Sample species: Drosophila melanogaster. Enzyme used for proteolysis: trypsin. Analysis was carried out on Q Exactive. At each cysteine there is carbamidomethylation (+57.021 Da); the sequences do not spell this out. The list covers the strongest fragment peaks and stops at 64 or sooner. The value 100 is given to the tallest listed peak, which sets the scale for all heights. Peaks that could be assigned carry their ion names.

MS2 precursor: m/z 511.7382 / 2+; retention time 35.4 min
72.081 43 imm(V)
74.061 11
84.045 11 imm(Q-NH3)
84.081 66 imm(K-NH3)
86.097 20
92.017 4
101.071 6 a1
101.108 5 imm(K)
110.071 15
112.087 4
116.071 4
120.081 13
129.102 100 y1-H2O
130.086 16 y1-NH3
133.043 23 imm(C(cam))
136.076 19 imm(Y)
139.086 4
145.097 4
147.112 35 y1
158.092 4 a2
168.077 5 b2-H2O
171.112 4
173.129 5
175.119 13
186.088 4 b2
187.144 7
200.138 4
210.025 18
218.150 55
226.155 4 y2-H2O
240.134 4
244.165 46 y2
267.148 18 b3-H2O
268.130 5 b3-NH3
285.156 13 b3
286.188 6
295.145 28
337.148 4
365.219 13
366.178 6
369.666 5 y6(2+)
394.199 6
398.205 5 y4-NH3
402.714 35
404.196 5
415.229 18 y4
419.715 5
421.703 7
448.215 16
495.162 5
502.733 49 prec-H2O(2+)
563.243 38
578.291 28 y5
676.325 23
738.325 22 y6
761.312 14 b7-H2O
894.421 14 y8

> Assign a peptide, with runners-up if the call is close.
QGVCYGNPK
Confidence: 0.99
Alternatives: none in contention

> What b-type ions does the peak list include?
b2 and b3.

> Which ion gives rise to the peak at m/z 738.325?
The m/z 738.325 peak is y6, meaning the last 6 residues (CYGNPK), charge 1+.